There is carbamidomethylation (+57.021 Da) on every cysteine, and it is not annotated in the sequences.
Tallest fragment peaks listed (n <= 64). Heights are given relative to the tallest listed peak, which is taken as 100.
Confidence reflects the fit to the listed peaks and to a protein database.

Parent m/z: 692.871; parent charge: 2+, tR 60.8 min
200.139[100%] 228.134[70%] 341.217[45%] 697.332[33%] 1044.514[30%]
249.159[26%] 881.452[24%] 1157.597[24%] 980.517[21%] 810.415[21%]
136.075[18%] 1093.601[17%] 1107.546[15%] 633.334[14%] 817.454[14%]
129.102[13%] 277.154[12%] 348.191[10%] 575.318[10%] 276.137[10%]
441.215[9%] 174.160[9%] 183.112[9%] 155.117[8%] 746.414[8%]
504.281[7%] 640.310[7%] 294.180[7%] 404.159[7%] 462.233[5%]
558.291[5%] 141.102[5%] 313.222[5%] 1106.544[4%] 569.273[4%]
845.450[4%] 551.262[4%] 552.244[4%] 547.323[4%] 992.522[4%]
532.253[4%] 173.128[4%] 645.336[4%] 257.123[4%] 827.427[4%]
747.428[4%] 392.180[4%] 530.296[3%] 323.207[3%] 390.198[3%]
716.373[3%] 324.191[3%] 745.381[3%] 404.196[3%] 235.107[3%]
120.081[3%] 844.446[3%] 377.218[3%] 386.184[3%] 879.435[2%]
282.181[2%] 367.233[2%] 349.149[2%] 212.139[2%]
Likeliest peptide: NILYAIGAQM[+15.9949]KF (0.99)
Chemical formula: C64H101N15O17S; Backbone bonds with an ion: 9 of 11; Protein's organism: Candida albicans; Measured neutral mass: 1383.727 Da; Residues the ladder does not order: N1-I2, K11-F12
Ion assignments:
200.139[100%] [a2] 228.134[70%] [b2] 341.217[45%] [b3] 697.332[33%] [y6] 1044.514[30%] [y9]
249.159[26%] [?] 881.452[24%] [y8] 1157.597[24%] [y10] 980.517[21%] [y9-CH4SO] 810.415[21%] [y7]
136.075[18%] [imm. Y] 1093.601[17%] [y10-CH4SO] 1107.546[15%] [?] 633.334[14%] [y6-CH4SO] 817.454[14%] [y8-CH4SO]
129.102[13%] [?] 277.154[12%] [y2-NH3] 348.191[10%] [int. LYA] 575.318[10%] [b5] 276.137[10%] [int. M[+15.9949]K]
441.215[9%] [y3] 174.160[9%] [?] 183.112[9%] [?] 155.117[8%] [?] 746.414[8%] [y7-CH4SO]
504.281[7%] [b4] 640.310[7%] [y5] 294.180[7%] [y2] 404.159[7%] [int. GAQM[+15.9949]] 462.233[5%] [?]
558.291[5%] [b5-NH3] 141.102[5%] [?] 313.222[5%] [a3] 1106.544[4%] [?] 569.273[4%] [y4]
845.450[4%] [?] 551.262[4%] [y4-H2O] 552.244[4%] [y4-NH3] 547.323[4%] [a5] 992.522[4%] [?]
532.253[4%] [?] 173.128[4%] [?] 645.336[4%] [?] 257.123[4%] [int. GAQ] 827.427[4%] [?]
747.428[4%] [?] 392.180[4%] [?] 530.296[3%] [?] 323.207[3%] [b3-H2O] 390.198[3%] [?]
716.373[3%] [?] 324.191[3%] [b3-NH3] 745.381[3%] [?] 404.196[3%] [int. QM[+15.9949]K] 235.107[3%] [int. YA]
120.081[3%] [imm. F] 844.446[3%] [?] 377.218[3%] [y3-CH4SO] 386.184[3%] [?] 879.435[2%] [?]
282.181[2%] [?] 367.233[2%] [?] 349.149[2%] [?] 212.139[2%] [?]

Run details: The biological source of the sample is Candida albicans. Proteomic identification of proteins carried by extracellular vesicles isolated from 48-h biofilms of Candida albicans, used to study the vesicles' roles in caspofungin tolerance, biofilm detachment and proteolytic activity. The deposited run covers vesicles from strain SC5314. Sample conditions: strain: SC5314; material: biofilm-derived extracellular vesicles; medium: RPMI 1640 with HEPES; time: 48 h biofilm growth. The proteins were cleaved with trypsin. These spectra were measured on Q Exactive HF.